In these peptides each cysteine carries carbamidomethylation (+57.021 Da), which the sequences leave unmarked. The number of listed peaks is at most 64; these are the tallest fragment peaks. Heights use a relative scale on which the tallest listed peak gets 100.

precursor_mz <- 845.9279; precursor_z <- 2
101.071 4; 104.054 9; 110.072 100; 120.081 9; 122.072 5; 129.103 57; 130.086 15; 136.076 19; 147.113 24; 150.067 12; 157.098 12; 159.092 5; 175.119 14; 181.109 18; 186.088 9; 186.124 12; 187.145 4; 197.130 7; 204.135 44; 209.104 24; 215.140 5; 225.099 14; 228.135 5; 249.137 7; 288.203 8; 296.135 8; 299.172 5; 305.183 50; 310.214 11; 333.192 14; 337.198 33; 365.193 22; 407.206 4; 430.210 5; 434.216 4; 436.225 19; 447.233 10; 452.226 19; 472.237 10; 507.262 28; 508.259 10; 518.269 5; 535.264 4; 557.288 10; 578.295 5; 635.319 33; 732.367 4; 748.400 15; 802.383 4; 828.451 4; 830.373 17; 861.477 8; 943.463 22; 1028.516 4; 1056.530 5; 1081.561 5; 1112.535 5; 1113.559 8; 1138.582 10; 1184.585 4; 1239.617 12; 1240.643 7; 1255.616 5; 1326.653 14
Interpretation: GVAHSTGGYLLGAAMTGK (confidence 0.99)
Chemical formula: C73H119N21O23S
Calculated mass: 1689.8508 Da
Error: -5.7 ppm
Explained intensity: 80%
Bonds covered: 15 of 17
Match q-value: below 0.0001
Protein match: Acetyl-coenzyme A synthetase (acu-5, P16929)
Location: 289-306
Species: Neurospora crassa
Precursor neutral mass: 1689.841 Da
Residues whose order the peaks leave open: G1-V2, G8-Y9
Peak annotations:
imm. H	110.07
a2	129.10
y3	305.18
y2	204.14
a4	337.20
y7	635.32
y5	507.26
int AH	209.10
y1	147.11
b4	365.19
b10	943.46
b5	452.23
imm. Y	136.08
y4	436.23
int AH-CO	181.11
b9	830.37
y1-NH3	130.09
y8	748.40
y14	1326.65
int HS	225.10
b2	157.10
y13	1239.62
y2-H2O	186.12
b12^2+	557.29
y12	1138.58
b10^2+	472.24
imm. M	104.05
y9	861.48
int AHS	296.14
b12	1113.56
y6	578.30
b11	1056.53
b3	228.14
y11	1081.56
b5-H2O	434.22
b6-H2O	535.26
b13	1184.59
a9	802.38
y15^2+	732.37

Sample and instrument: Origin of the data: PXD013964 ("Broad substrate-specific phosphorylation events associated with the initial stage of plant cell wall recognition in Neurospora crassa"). organism=Neurospora crassa. Conditions of this sample: strain: FGSC 2489; genotype: wild type; medium: Vogel's salts, pre-grown on 2% sucrose; treatment: D-xylose; dose: 2 mM; time: 2 minute. The peptides result from digestion with trypsin. Instrument for these spectra: Q Exactive.